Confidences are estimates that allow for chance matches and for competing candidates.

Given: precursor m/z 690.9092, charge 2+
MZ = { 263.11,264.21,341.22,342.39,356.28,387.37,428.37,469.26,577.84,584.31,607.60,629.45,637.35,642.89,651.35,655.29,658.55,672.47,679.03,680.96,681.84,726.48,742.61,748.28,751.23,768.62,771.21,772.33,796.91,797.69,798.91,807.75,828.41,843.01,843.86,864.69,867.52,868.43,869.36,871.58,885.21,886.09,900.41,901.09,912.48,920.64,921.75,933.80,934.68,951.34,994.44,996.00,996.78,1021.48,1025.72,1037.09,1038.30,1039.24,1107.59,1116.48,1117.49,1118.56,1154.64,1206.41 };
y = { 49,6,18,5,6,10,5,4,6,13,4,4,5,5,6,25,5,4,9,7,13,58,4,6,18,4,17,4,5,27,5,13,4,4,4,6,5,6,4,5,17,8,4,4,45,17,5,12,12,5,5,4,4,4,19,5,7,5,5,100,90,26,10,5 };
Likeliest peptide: LLELDAPEIIVR
Conf.: 0.99
Elemental formula: C63H109N15O19 | Theoretical neutral mass: 1379.8024 Da | Precursor mass error: +1.0 ppm | Matched intensity: 31% | Backbone bonds with an ion: 8 of 11 | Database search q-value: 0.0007 | Observed mass: 1379.804 Da
Peaks accounted for: y6 at 726.48; y8 at 912.48; y7 at 797.69; b6 at 655.29; y9 at 1025.72; precursor-H2O 2+ at 681.84; b5 at 584.31; y10 at 1154.64; y3 at 387.37; b3 at 356.28; y10 2+ at 577.84; b9 at 994.44; b6-H2O at 637.35; b10 at 1107.59; y5 at 629.45; b4 at 469.26

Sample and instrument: Proteins were digested with trypsin. Fragment tolerance: 0.5 m/z.